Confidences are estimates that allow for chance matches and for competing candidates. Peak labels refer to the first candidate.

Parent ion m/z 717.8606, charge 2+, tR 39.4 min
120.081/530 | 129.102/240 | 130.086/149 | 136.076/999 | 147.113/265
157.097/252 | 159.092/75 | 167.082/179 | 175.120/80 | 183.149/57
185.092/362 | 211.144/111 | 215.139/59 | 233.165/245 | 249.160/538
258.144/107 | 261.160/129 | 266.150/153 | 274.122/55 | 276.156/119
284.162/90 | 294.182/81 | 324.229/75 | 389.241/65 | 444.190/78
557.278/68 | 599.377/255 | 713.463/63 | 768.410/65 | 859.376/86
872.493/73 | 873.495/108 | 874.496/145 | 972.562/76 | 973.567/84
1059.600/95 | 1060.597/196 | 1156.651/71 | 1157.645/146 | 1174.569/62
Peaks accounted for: immonium F (120.081), y1 (147.113), a2 (233.165), y1-H2O (129.102), y1-NH3 (130.086), b2 (261.160), y7 (859.376), y2 (294.182), y10 (1174.569)
Possible peptides: {"LFTTLSFDSEFK": 0.90}
Calculated mass: 1433.7078 Da
Mass error: -0.8 ppm
Intensity explained: 27%
Bonds covered: 4 of 11
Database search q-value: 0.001
Protein: Dynein heavy chain, cytosolic (DYNC1H1, F1NKL4)
Protein positions: 4278-4289
Protein's organism: Gallus gallus
Observed mass: 1433.707 Da
Order taken from the database: L1-F2, T3-L5, S6-E10
Probable second peptide in the scan: LYPSVC[+57.0215]LPLIEK [z=2] - y2 (276.156), y3 (389.241), y5 (599.377), y7 (872.493), b10 (1156.651)

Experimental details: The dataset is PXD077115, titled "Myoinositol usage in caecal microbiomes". The material is from Gallus gallus. The sample: material: enrichment culture cell pellet from caecal digesta; treatment: 13C-labelled myo-inositol, 1 mM; dose: 1 mM; time: 8 hour incubation; medium: anaerobic minimal medium, 39 °C. Proteolysis: trypsin. These are HCD spectra acquired on Q Exactive HF.